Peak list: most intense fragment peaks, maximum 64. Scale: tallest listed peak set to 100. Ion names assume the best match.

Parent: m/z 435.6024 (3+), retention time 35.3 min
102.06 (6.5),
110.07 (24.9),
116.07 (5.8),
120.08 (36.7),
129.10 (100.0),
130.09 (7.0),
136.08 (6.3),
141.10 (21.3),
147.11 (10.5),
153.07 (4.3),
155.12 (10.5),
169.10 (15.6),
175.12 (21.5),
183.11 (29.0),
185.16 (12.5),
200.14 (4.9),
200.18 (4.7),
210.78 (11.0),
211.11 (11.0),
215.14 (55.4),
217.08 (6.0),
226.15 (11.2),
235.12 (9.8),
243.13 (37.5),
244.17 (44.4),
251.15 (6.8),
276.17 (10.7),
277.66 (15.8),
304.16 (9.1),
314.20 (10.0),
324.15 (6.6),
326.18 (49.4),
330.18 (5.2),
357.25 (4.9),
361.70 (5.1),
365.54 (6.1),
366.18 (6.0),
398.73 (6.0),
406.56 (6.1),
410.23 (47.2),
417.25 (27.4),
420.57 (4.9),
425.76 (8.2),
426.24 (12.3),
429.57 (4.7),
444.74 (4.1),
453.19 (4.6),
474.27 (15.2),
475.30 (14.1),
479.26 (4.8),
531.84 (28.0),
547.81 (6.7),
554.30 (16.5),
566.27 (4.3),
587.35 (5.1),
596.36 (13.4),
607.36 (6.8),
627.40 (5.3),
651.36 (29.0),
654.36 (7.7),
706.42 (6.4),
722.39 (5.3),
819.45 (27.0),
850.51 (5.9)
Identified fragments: 147.11 y1 +K, 244.17 y2 +P, 357.25 y3 +L, 850.51 y7, 425.76 y7++, 475.30 y8++ +V, 531.84 y9++ +I, 596.36 y10++ +E, 243.13 b2 +LE, 129.10 y1-H2O, 130.09 y1-NH3, 226.15 y2-H2O, 417.25 y7-NH3++, 587.35 y10-H2O++, 215.14 a2, 366.18 int DHL, 479.26 int DHLL, 102.06 imm. E, 110.07 imm. H
Peptide: LEIVKDHLLPK
Confidence: almost certain
Other possibilities: none
Calculated monoisotopic mass: 1303.7864 Da
Precursor error: -0.8 ppm
Explained intensity: 43%
Cleavages seen: 7 of 10
Source protein: Lon protease 1 (lon1, P37945)
Residues: 498-508
Precursor neutral mass: 1303.785 Da

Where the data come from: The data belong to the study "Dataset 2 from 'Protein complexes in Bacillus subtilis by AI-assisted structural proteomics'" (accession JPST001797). The sample was sourced from Bacillus subtilis subsp. subtilis str. 168. Sample details: strain: 168; material: cell debris (insoluble fraction); treatment: in-cell crosslinking with DSSO; fraction: SCX 14. Cleaved with trypsin. The mass spectrometer was Q Exactive HF.